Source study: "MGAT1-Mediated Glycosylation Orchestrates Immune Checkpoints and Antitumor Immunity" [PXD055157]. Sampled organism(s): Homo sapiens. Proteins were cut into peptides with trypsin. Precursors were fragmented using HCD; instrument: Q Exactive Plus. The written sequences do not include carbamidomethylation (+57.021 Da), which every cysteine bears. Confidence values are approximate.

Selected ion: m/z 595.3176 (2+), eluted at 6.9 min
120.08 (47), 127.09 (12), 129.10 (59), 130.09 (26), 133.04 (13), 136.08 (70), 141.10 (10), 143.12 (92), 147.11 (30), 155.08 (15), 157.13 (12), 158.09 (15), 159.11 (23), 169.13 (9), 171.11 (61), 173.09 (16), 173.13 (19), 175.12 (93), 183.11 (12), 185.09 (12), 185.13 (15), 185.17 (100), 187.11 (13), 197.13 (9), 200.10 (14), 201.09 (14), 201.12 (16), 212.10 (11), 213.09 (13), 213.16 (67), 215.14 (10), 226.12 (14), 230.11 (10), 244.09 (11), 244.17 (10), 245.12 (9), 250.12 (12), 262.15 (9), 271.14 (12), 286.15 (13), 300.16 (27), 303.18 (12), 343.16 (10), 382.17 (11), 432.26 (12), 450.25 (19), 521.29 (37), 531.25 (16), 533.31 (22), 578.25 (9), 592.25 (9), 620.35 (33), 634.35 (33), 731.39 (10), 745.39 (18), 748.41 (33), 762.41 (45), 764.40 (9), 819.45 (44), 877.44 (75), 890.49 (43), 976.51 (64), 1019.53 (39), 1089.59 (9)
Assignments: y1 at 175.12, y2 at 303.18, y3 at 450.25, y4 at 521.29, y5 at 620.35, y6 at 748.41, y7 at 819.45, y8 at 890.49, y9 at 1019.53, b2 at 171.11, b3 at 300.16, y1-NH3 at 158.09, y2-NH3 at 286.15, y6-NH3 at 731.39, a2 at 143.12, internal AAQ at 271.14, imm. F at 120.08
Possible sequences:
* AVEAAQVAFQR	90%
Theoretical neutral mass: 1188.6251 Da; Stretches of unproven order: A1-V2